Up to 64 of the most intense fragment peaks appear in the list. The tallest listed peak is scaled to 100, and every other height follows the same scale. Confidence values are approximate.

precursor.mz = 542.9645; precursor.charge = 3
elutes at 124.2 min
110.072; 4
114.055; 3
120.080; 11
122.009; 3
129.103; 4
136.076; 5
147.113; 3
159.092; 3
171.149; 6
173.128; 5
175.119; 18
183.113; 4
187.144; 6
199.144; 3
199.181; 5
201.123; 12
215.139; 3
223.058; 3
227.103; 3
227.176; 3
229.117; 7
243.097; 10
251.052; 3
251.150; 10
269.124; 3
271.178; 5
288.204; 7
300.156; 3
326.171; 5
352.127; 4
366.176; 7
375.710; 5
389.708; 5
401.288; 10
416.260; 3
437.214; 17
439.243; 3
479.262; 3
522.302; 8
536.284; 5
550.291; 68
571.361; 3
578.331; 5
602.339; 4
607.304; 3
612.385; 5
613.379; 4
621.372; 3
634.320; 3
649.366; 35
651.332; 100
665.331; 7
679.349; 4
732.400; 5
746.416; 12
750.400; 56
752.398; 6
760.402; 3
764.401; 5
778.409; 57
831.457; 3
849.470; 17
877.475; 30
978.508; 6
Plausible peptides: {"LHDAIVEVVTC(mmts)LLR": 0.98}
Molecular formula: C71H123N19O20S2
Precursor mass error: +5.1 ppm
Source protein: Dynamin-1-like protein (Dnm1l, O35303)
Position in protein: 473-486
Neutral mass: 1625.872 Da
Residues whose order the peaks leave open: L1-H2, I5-V6, T10-C11
Peak annotations: immonium H at 110.07, int(VV-28) at 171.15, int(VT-28) at 173.13, y1 at 175.12, int(VT-18) at 183.11, int(VV) at 199.14, int(LL-28) at 199.18, int(VT) at 201.12, int(TC(mmts)-28) at 223.06, int(LL) at 227.18, int(VE) at 229.12, int(TC(mmts)) at 251.05, b2 at 251.15, y2-17 at 271.18, y2 at 288.20, int(DAI) at 300.16, y5^2 at 326.17, b3 at 366.18, b7^2 at 389.71, y3 at 401.29, b4 at 437.21, b8^2 at 439.24, a6 at 621.37, b6 at 649.37, y5 at 651.33, y6 at 750.40, b7-18 at 760.40, b7 at 778.41, y7-18 at 831.46, y7 at 849.47, b8 at 877.48, y8 at 978.51

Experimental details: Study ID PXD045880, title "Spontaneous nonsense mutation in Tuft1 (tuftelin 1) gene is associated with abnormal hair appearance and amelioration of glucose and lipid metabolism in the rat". Origin (species): Rattus norvegicus. Conditions of this sample: strain: BXH6 recombinant inbred; material: liver; genotype: wild type. The digesting enzyme was trypsin. The measurements used Orbitrap Exploris 480 as the mass spectrometer and HCD for fragmentation.